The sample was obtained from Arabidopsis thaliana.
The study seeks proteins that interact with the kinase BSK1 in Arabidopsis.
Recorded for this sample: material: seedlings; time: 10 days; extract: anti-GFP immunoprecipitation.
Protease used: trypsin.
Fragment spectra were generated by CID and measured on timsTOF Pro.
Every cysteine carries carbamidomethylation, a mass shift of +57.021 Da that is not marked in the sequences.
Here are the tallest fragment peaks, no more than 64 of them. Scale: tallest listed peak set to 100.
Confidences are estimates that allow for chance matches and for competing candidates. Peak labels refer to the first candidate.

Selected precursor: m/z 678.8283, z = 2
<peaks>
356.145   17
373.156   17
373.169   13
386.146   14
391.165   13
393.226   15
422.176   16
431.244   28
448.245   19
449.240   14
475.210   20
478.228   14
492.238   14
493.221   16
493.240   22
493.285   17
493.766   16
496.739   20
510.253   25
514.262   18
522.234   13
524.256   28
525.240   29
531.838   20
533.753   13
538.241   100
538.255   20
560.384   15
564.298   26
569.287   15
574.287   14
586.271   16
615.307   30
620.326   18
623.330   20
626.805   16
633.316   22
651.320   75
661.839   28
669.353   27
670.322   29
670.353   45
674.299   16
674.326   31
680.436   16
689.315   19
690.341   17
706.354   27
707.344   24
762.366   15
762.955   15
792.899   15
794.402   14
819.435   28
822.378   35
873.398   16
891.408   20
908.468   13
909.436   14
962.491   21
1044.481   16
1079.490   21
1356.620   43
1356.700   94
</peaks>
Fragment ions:
| m/z | ion |
|---|---|
| 538.241 | b5 |
| 651.320 | b6 |
| 822.378 | b8 |
| 670.322 | precursor-NH3++ |
| 819.435 | y8 |
| 706.354 | y7 |
| 633.316 | b6-H2O |
| 1079.490 | b11-H2O |
| 623.330 | a6 |
| 891.408 | b9-H2O |
| 448.245 | y4 |
| 689.315 | y7-NH3 |
| 373.156 | b4-H2O |
| 690.341 | b7-H2O |
| 909.436 | b9 |
| 449.240 | int. STFI |
| 391.165 | b4 |
Call: MASTFIGNSTSIQ (prob. 80%)
Neutral mass: 1355.642 Da